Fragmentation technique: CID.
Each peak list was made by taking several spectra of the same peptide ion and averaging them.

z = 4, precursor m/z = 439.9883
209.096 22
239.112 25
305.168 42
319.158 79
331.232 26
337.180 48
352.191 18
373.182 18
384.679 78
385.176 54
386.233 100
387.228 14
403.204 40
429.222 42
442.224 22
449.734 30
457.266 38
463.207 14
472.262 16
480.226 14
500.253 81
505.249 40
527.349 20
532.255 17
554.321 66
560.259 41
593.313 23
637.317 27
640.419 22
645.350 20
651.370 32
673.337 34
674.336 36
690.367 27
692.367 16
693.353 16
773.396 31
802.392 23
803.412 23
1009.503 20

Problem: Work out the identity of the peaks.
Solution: 386.233 (y4), 457.266 (y5), 554.321 (y6), 651.370 (y7), 209.096 (b2), 403.204 (b4), 500.253 (b5), 637.317 (b6), 319.158 (b6²⁺), 384.679 (b7²⁺), 1009.503 (b9), 505.249 (b9²⁺), 472.262 (a5), 337.180 (int PAPA), 373.182 (int MLQ), 429.222 (int PPPH), 463.207 (int PPHM), 560.259 (int PPPHM), 673.337 (int PPPHML), 385.176 (b7²⁺ iso1)

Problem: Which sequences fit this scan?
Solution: HAPPPHMLQPPPAPAAK
Assignment confidence: 0.99
Other contenders: -